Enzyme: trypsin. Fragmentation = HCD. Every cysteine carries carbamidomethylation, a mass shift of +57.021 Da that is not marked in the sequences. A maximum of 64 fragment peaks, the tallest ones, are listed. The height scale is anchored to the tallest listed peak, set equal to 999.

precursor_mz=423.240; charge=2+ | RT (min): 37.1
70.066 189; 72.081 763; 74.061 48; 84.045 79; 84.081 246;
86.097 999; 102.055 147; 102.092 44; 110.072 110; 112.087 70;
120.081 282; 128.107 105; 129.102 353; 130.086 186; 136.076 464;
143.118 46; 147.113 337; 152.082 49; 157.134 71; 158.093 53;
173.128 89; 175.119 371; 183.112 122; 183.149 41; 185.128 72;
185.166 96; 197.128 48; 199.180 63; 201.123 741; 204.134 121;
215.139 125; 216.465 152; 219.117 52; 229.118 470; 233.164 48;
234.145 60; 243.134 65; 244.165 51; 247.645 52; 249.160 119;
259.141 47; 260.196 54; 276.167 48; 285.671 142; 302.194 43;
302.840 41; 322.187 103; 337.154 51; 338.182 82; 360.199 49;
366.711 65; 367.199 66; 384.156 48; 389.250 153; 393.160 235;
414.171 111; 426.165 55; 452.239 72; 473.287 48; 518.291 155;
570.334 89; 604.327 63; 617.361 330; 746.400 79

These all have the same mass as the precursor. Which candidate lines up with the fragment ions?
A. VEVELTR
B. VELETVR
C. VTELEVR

Choice A, VEVELTR. b and y ions matched: 7 for A, 4 for B and 3 for C.

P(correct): 95%
Matched peaks: 72.081 (imm V) | 74.061 (imm T) | 84.045 (imm E-H2O) | 86.097 (imm L/I) | 102.055 (imm E) | 112.087 (imm R-NH3) | 158.093 (y1-NH3) | 175.119 (y1) | 197.128 (internal LT-H2O) | 201.123 (a2) | 215.139 (internal LT) | 229.118 (b2) | 243.134 (internal EL) | 259.141 (y2-NH3) | 276.167 (y2) | 389.250 (y3) | 518.291 (y4) | 617.361 (y5) | 746.400 (y6)